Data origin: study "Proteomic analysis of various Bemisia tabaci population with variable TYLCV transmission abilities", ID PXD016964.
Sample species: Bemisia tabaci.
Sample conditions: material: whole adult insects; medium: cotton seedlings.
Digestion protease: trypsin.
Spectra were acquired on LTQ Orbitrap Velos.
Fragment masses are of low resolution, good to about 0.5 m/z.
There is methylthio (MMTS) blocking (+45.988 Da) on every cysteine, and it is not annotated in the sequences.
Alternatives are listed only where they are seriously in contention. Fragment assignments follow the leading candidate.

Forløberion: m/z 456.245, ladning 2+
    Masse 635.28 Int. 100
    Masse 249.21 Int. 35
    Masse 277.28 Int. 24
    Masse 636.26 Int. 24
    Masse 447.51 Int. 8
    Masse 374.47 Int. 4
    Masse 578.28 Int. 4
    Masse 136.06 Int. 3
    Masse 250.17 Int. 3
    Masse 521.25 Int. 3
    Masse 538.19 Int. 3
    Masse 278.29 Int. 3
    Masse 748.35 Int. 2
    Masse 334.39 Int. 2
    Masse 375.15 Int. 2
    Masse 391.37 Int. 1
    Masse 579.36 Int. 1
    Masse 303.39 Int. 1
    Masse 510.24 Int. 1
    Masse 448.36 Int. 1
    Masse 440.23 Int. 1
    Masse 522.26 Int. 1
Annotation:
249.21: a_2
277.28: b_2
374.47: y_3
447.51: parent-H2O 2+
521.25: y_4
522.26: y_4 isotope
538.19: b_5
578.28: y_5
579.36: y_5 isotope
635.28: y_6
636.26: y_6 isotope
748.35: y_7
Match: YLGGFAQR (90%)
Mods: none | Calculated mass: 910.4661 Da | Share of listed intensity explained: 92% | Backbone bonds with an ion: 5 of 7 | Measured neutral mass: 910.475 Da | Order not fixed by the main ion series: A6-R8